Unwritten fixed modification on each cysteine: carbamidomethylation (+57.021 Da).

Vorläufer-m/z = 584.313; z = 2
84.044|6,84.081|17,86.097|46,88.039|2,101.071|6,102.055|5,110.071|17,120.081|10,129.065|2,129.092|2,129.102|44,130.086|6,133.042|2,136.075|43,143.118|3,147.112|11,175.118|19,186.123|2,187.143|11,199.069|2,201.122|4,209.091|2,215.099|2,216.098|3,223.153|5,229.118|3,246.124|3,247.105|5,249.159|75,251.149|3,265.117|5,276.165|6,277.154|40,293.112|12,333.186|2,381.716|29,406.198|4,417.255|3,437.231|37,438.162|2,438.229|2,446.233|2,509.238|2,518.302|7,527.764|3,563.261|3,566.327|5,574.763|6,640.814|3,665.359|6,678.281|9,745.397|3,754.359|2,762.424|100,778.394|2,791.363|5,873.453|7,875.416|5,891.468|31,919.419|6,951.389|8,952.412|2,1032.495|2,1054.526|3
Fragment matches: y1 +R = 175.118, y3 +NK = 417.255, y4 +T = 518.302, y5++ +F = 333.186, y6 +P = 762.424, y6++ = 381.716, y7 +E = 891.468, y7++ = 446.233, y8 +Y = 1054.526, y8++ = 527.764, b2 +LY = 277.154, b3 +E = 406.198, y6-NH3 = 745.397, y7-H2O = 873.453, y7-H2O++ = 437.231, a2 = 249.159, internal TN = 216.098, internal YE-CO = 265.117, internal YE = 293.112, E-H2O immonium = 84.044, K-NH3 immonium = 84.081, L/I immonium = 86.097, E immonium = 102.055, F immonium = 120.081, Y immonium = 136.075
ID: LYEPFTNKR 99%
Modified residues: none; Formula: C54H82N14O15; Monoisotopic mass: 1166.6084 Da; Share of listed intensity explained: 71%; Bond coverage: 7 of 8; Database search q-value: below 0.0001

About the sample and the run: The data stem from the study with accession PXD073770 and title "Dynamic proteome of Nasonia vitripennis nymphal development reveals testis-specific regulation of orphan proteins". The sample material stems from Nasonia vitripennis. Cleaved with trypsin. Instrument | Q Exactive HF.